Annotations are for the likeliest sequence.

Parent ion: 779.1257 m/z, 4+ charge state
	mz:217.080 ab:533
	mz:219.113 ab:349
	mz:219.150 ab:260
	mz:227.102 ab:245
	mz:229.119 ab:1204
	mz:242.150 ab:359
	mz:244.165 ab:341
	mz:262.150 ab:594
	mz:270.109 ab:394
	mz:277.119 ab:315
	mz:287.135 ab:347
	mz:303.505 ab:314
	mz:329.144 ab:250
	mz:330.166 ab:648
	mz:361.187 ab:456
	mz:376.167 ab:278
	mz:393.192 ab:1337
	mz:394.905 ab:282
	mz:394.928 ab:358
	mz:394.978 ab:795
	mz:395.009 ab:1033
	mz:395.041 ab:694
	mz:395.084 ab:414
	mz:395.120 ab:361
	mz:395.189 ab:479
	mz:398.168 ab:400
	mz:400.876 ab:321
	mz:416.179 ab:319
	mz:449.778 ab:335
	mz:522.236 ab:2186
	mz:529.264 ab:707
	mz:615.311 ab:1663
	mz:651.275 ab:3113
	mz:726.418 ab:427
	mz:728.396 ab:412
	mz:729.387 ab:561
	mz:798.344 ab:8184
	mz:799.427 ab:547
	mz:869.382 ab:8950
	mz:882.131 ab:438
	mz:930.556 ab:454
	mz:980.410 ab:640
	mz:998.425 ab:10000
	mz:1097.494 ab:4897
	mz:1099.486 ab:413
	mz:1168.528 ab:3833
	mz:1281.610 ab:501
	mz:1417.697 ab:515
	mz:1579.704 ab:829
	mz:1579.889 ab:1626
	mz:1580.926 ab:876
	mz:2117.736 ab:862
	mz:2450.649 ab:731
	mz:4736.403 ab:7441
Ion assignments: 262.150 [y2+] | 393.192 [y3+] | 522.236 [y4+] | 651.275 [y5+] | 798.344 [y6+] | 869.382 [y7+] | 998.425 [y8+] | 1097.494 [y9+] | 1168.528 [y10+] | 1281.610 [y11+] | 287.135 [b3+] | 416.179 [b4+] | 529.264 [b5+] | 376.167 [y3-NH3+] | 980.410 [y8-H2O+] | 270.109 [b3-NH3+] | 398.168 [b4-H2O+] | 217.080 [int SE] | 219.113 [int AF] | 229.119 [int VE] | 242.150 [int QI] | 277.119 [int FE] | 329.144 [int EAQ] | 330.166 [int SEL]
Suggested sequence: AQSELSSATTELGKTEAQIAVEAFEEMSR
Reliability: 90%
Calculated monoisotopic mass: 3112.4870 Da; Mass error: -4.3 ppm; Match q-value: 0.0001; Observed mass: 3112.474 Da; Residues whose order the peaks leave open: A1-S3, S6-Q18, S28-R29

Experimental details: The origin of the sample is Schistosoma mansoni. Sample details: material: esophageal fragment; time: adult, 45 days after mouse infection. The digestion used trypsin.